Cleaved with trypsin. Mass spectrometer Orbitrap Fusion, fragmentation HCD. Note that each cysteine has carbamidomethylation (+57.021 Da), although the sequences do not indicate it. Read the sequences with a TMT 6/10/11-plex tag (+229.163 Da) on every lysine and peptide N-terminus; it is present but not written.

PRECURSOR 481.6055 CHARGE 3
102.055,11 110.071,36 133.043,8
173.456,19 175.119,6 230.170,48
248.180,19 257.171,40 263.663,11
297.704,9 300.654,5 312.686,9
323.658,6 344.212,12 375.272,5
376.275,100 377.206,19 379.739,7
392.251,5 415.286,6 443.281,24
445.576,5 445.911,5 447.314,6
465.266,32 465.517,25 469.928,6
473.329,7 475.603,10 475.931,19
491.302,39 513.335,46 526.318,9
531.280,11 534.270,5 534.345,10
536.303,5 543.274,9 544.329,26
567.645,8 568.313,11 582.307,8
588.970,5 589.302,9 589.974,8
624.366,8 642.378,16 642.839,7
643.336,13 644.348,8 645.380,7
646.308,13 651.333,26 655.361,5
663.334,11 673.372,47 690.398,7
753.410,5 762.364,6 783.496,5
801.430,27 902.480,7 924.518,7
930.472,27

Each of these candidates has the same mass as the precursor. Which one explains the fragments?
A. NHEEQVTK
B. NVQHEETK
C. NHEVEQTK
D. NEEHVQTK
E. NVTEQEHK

Which one? E, NVTEQEHK. Ion matches (b and y): 3 for A, 4 for B, 3 for C, 3 for D and 11 for E.

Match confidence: high
Peak identities: 376.275 -> y1; 513.335 -> y2; 257.171 -> y2^2+; 642.378 -> y3; 344.212 -> b1; 443.281 -> b2; 544.329 -> b3; 673.372 -> b4; 801.430 -> b5; 930.472 -> b6; 534.270 -> b7^2+; 624.366 -> y3-H2O; 312.686 -> y3-H2O^2+; 753.410 -> y4-NH3; 377.206 -> y4-NH3^2+; 526.318 -> b3-H2O; 655.361 -> b4-H2O; 415.286 -> a2; 645.380 -> a4; 902.480 -> a6; 475.603 -> p-H2O^3+; 475.931 -> p-NH3^3+; 102.055 -> Imm-E; 110.071 -> Imm-H; 230.170 -> tag ion